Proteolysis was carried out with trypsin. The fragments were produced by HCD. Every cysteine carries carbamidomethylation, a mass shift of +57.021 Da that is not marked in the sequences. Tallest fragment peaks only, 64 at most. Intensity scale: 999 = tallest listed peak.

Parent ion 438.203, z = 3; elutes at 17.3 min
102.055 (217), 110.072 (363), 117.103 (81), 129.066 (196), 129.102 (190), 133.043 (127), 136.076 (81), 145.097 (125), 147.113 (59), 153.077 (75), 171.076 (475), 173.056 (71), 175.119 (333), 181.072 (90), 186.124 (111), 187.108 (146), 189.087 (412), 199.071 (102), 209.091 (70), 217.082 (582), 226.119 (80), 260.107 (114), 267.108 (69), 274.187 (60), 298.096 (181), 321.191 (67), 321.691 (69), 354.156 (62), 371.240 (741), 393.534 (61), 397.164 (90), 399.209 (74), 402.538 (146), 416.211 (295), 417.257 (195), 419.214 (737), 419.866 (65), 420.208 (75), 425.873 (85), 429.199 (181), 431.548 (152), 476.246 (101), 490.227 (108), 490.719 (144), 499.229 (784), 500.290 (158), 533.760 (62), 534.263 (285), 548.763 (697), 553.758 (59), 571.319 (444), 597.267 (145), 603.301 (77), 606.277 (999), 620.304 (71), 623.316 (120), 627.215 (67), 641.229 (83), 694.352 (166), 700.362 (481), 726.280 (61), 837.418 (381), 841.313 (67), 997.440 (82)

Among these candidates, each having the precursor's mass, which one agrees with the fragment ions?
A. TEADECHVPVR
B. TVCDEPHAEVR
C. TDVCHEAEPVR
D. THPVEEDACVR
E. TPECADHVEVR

C fits best.

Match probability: 99%
Interpreted peaks: 102.055 [imm E]; 110.072 [imm H]; 133.043 [imm C(cam)]; 175.119 [y_1]; 186.124 [y_3^2+]; 189.087 [a_2]; 199.071 [b_2-18]; 217.082 [b_2]; 260.107 [internal VC]; 267.108 [internal HE]; 274.187 [y_2]; 298.096 [internal CH]; 371.240 [y_3]; 397.164 [internal VCH]; 419.214 [y_7^2+]; 490.227 [y_8-18^2+]; 490.719 [y_8-17^2+]; 499.229 [y_8^2+]; 548.763 [y_9^2+]; 571.319 [y_5]; 597.267 [y_10-18^2+]; 606.277 [y_10^2+]; 700.362 [y_6]; 837.418 [y_7]